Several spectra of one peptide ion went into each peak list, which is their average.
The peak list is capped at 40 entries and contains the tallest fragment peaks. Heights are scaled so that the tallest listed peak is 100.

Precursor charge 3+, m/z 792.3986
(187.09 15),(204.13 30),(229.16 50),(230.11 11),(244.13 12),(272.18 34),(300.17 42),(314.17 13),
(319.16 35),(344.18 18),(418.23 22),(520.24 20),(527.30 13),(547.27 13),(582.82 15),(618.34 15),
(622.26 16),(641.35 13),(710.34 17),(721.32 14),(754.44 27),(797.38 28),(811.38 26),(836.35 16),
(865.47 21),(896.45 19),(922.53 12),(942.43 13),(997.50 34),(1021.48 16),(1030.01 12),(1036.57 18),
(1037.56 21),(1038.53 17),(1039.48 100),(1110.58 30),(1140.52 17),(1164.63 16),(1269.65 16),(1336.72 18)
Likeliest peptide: LWQGRLPAGGQATPMTYEVN[Deamidated]GK
Match probability: 0.99
PTMs: deamidation on N20
Calculated mass: 2374.1740 Da
Intensity explained: 65%
Backbone bonds with an ion: 15 of 21
Source protein: Quinoprotein glucose dehydrogenase (gcd, P15877)
Annotated peaks:
(187.09 15) "unassigned",(204.13 30) "y2",(229.16 50) "unassigned",(230.11 11) "unassigned",(244.13 12) "unassigned",(272.18 34) "a2",(300.17 42) "b2",(314.17 13) "unassigned",
(319.16 35) "y3",(344.18 18) "unassigned",(418.23 22) "y4",(520.24 20) "y9^2",(527.30 13) "unassigned",(547.27 13) "y5",(582.82 15) "b11^2",(618.34 15) "b12^2",
(622.26 16) "internal-PMTYE",(641.35 13) "b5",(710.34 17) "y6",(721.32 14) "internal-PMTYEV",(754.44 27) "b6",(797.38 28) "unassigned",(811.38 26) "y7",(836.35 16) "unassigned",
(865.47 21) "unassigned",(896.45 19) "unassigned",(922.53 12) "b8",(942.43 13) "y8",(997.50 34) "unassigned",(1021.48 16) "y9-H2O",(1030.01 12) "y20-NH3^2",(1036.57 18) "b10",
(1037.56 21) "b10 isotope",(1038.53 17) "unassigned",(1039.48 100) "y9",(1110.58 30) "unassigned",(1140.52 17) "y10",(1164.63 16) "b11",(1269.65 16) "unassigned",(1336.72 18) "b13"

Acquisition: The sample analysed here came from Escherichia coli. Ions fragmented via HCD.